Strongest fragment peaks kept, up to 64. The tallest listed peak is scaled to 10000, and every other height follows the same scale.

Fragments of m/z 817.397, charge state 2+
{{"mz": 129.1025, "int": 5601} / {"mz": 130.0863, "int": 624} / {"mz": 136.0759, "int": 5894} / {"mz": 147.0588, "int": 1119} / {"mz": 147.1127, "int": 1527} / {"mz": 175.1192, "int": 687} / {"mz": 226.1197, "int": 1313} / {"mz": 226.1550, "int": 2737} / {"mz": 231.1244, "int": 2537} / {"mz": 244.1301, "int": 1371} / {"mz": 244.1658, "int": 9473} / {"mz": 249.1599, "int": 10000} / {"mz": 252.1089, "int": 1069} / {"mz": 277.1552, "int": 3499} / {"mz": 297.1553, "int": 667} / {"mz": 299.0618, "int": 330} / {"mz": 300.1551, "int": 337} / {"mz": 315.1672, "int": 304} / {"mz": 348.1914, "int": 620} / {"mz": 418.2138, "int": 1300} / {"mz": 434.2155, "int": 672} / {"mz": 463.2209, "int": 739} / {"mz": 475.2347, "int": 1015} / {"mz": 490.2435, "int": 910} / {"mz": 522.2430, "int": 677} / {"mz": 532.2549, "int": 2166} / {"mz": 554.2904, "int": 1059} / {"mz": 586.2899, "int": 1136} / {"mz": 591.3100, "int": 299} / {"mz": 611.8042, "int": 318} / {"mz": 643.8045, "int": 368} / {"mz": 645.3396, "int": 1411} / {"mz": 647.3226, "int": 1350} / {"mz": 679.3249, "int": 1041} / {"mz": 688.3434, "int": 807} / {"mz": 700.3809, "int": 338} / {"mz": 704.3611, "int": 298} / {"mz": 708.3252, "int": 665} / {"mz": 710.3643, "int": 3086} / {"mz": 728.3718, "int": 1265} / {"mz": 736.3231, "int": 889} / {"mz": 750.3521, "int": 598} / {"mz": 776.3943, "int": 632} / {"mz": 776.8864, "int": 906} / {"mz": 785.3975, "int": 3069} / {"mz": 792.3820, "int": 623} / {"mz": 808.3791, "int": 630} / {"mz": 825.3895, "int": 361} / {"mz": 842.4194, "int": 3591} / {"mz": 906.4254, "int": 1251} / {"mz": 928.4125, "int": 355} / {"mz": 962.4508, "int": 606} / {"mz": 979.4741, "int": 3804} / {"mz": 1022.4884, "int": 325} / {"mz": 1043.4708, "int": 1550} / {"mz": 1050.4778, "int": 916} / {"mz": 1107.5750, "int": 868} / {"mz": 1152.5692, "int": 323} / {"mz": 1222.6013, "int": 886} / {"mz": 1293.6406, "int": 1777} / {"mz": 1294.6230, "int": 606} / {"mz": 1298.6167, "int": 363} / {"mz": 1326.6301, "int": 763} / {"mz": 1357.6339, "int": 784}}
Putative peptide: YIADKHNM[Oxidation]LGGC[Propionamide]PK
Confidence in the match: fairly high, 90%
Theoretical neutral mass: 1632.7752 Da | Share of listed intensity explained: 84% | Source protein: Glutathione S-transferase class-mu 26 kDa isozyme (P08515) | Position in protein: 74-87 | Taxon: Schistosoma japonicum
Fragment assignments: 249.1599: a2 | 244.1658: y2 | 136.0759: immonium Y | 129.1025: y1-H2O | 979.4741: y9-CH4SO | 842.4194: b7 | 277.1552: b2 | 710.3643: b6-H2O | 785.3975: precursor-CH4SO++ | 226.1550: y2-H2O | 532.2549: y5 | 1293.6406: y12-CH4SO | 1043.4708: y9 | 147.1127: y1 | 645.3396: y6 | 244.1301: internal DK | 647.3226: y12-CH4SO++ | 418.2138: y3 | 728.3718: b6 | 906.4254: y8 | 586.2899: y10++ | 252.1089: internal HN | 554.2904: y10-CH4SO++ | 679.3249: y12++ | 475.2347: y4 | 490.2435: y9-CH4SO++ | 1222.6013: y11-CH4SO | 1107.5750: y10-CH4SO | 1357.6339: y12 | 1326.6301: b12-CH4SO | 463.2209: b4 | 522.2430: y9++ | 808.3791: precursor-H2O++ | 130.0863: y1-NH3 | 792.3820: y7 | 348.1914: b3 | 643.8045: y11++ | 825.3895: b7-NH3 | 700.3809: a6 | 300.1551: internal IAD | 611.8042: y11-CH4SO++ | 315.1672: internal ADK | 591.3100: b5

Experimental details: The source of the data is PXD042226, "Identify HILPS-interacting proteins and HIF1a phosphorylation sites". Sample from Homo sapiens. Sample conditions: material: in vitro kinase reaction (recombinant GST-HIF1a); treatment: kinase: PLK1 K82R (kinase-dead control). Enzyme used for proteolysis: trypsin. The instrument in this experiment was Q Exactive; ions were fragmented by HCD.